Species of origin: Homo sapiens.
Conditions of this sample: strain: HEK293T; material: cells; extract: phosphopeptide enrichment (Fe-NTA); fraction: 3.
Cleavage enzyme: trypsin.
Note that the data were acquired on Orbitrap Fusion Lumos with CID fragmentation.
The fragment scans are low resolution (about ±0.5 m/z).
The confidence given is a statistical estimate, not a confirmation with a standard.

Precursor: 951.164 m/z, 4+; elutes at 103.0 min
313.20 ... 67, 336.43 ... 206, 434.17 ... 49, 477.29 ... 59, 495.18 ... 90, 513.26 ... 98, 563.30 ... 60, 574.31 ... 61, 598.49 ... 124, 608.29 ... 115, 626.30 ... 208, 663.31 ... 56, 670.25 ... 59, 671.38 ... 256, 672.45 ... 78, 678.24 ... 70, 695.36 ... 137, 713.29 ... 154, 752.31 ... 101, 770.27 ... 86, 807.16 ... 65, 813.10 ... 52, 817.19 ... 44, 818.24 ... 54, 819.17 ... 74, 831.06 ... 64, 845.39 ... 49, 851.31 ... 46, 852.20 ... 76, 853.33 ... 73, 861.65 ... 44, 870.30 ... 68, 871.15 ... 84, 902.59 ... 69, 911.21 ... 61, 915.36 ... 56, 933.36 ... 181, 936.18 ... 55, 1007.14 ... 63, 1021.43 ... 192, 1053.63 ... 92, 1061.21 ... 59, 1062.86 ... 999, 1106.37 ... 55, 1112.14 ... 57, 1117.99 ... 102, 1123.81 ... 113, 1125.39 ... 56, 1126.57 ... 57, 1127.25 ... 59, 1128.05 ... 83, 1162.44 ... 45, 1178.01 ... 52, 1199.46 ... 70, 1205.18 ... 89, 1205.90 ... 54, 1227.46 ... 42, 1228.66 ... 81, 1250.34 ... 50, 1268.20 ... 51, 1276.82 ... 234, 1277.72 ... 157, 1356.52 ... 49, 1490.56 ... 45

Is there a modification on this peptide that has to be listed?
Yes: acetylation on the N-terminus, oxidation on M1, phosphorylation on T28 and a TMT 6/10/11-plex tag on K32.

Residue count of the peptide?
32 residues long.

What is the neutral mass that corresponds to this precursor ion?
Using (m/z − 1.00728) × 4, the mass is 3800.627 Da.

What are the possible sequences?
[Acetyl]-M[Oxidation]EDPFEEADQPTTEPGMVLDSVEAGDTT[Phospho]PPTK[TMT6plex] - high, 85%; or [Acetyl]-M[Oxidation]EDPFEEADQPTTEPGMVLDSVEAGDT[Phospho]TPPTK[TMT6plex] - very low, 10%

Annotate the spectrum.
1062.86: y18^2+, 671.38: y4, 1276.82: y22^2+, 336.43: y4^2+, 713.29: y11^2+, 1117.99: y19-H2O^2+, 513.26: b4-H2O, 1053.63: y18-H2O^2+, 871.15: y15-H3PO4^2+, 672.45: y4 iso1, 678.24: b5, 807.16: b6, 574.31: y3, 563.30: y8^2+, 1127.25: y19^2+, 663.31: y10^2+, 1125.39: y8, 936.18: b7, 1250.34: b10, 434.17: b3